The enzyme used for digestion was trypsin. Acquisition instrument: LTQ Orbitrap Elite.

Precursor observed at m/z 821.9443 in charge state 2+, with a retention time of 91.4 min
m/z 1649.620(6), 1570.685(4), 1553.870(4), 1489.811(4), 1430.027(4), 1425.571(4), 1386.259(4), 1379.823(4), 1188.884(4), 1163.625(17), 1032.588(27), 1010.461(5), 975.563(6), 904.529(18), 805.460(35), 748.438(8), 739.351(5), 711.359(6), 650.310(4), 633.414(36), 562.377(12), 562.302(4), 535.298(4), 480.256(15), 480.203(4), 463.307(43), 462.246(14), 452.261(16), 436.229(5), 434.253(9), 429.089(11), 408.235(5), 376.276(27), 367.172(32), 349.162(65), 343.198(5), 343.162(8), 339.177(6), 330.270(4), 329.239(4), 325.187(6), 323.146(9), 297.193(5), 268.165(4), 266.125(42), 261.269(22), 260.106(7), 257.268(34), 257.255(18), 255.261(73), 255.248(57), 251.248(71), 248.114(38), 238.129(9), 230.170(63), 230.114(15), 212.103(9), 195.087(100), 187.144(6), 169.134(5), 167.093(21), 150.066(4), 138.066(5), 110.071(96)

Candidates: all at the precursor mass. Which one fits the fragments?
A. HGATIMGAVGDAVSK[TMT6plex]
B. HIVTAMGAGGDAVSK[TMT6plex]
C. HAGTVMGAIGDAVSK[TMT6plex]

HGATIMGAVGDAVSK[TMT6plex], labeled A. b and y ion matches: 16 for A, 7 for B and 9 for C.

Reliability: 99%
Peak annotations: 376.276 (y1), 463.307 (y2), 562.377 (y3), 633.414 (y4), 748.438 (y5), 805.460 (y6), 904.529 (y7), 975.563 (y8), 1032.588 (y9), 1163.625 (y10), 195.087 (b2), 266.125 (b3), 367.172 (b4), 480.256 (b5), 739.351 (b8), 1010.461 (b11), 248.114 (b3-H2O), 349.162 (b4-H2O), 462.246 (b5-H2O), 650.310 (b7-H2O), 167.093 (a2), 238.129 (a3), 339.177 (a4), 452.261 (a5), 711.359 (a8), 212.103 (internal GAT-H2O), 230.114 (internal GAT), 260.106 (internal MGA), 343.162 (internal AVGD), 343.198 (internal GATI), 110.071 (immonium H), 230.170 (tag ion)